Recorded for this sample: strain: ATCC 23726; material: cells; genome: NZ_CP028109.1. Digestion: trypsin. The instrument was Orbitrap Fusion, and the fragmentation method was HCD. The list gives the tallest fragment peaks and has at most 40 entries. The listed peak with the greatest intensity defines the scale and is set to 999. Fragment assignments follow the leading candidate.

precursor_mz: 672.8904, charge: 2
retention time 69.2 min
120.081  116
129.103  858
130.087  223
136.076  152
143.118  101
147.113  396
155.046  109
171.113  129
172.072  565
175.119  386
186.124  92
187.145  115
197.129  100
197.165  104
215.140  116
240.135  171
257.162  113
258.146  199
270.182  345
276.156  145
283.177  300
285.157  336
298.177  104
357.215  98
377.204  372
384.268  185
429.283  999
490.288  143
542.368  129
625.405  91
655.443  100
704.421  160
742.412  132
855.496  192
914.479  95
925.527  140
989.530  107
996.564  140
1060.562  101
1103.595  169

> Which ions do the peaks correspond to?
147.113: y1 +K, 276.156: y2 +E, 377.204: y3 +T, 490.288: y4 +I, 704.421: y6 +TL, 1103.595: y10, 357.215: b3 +KLD, 742.412: b7, 855.496: b8 +L, 129.103: y1-H2O, 130.087: y1-NH3, 258.146: y2-H2O

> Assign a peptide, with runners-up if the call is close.
1) KLDNGITLITEK	99%
Probably co-isolated: GNLANWM(ox)IPGKK [z=2] - 172.072: b2, 285.157: b3, 429.283: y4, 542.368: y5, 989.530: y8, 1060.562: y9